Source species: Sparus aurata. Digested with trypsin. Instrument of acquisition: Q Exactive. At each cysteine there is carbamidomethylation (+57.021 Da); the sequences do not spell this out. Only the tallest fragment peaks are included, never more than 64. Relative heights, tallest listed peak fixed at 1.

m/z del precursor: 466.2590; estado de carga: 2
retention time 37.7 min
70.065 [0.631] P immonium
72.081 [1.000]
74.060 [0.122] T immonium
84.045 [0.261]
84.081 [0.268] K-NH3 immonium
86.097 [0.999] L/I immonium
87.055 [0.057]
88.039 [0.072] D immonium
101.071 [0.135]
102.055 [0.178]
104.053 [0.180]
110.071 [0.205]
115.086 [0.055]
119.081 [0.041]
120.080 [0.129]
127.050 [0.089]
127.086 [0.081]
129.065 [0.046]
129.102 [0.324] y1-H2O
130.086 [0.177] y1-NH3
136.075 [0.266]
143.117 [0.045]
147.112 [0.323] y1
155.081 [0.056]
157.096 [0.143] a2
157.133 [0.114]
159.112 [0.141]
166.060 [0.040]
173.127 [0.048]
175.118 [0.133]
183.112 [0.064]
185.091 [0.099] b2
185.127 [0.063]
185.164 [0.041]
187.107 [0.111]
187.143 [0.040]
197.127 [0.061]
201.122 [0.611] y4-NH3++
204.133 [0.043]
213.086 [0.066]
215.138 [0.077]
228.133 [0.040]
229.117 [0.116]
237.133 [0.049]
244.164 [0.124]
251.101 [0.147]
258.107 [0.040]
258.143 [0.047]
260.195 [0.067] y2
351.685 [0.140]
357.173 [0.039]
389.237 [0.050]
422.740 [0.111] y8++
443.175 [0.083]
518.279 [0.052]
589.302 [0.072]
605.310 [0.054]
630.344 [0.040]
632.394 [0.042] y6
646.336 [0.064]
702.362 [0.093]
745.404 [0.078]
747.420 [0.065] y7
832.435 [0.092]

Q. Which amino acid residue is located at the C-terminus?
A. K, that is, lysine.

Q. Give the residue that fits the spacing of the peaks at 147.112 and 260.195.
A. The peaks are 113.083 apart, matching leucine or isoleucine (L/I) with residue mass 113.084.

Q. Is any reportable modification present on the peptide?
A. No modifications to list.

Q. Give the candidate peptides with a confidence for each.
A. SPDTLASIK
Estimated confidence: 0.90
Probable co-eluting peptide: VSVQELEK (2+), giving b2 (187.107), y3 (389.237), y4 (518.279), y5 (646.336), y6 (745.404), y7 (832.435)